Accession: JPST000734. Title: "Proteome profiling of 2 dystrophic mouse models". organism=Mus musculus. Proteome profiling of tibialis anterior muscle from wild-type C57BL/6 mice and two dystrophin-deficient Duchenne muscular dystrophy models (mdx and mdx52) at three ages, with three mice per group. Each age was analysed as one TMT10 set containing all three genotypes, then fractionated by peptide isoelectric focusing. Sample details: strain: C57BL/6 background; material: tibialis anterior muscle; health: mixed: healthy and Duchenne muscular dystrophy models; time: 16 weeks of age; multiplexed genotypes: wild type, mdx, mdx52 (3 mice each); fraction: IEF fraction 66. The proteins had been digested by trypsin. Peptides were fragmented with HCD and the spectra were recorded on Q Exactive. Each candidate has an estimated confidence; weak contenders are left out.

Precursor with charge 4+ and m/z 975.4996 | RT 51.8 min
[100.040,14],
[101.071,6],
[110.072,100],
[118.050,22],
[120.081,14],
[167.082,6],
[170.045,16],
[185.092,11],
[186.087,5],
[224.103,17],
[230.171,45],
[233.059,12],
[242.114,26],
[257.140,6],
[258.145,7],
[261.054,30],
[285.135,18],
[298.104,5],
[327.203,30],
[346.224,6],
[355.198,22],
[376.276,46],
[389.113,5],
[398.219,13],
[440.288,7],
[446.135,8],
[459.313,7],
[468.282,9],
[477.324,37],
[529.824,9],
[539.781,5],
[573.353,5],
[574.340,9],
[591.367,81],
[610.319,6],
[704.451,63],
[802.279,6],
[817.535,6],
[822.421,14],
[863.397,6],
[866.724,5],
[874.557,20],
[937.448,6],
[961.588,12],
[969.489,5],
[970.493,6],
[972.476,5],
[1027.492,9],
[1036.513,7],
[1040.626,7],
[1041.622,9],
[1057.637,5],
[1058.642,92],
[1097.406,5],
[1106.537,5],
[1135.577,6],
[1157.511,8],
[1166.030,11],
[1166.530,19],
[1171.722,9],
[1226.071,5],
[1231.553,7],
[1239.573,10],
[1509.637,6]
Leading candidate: no peptide assigned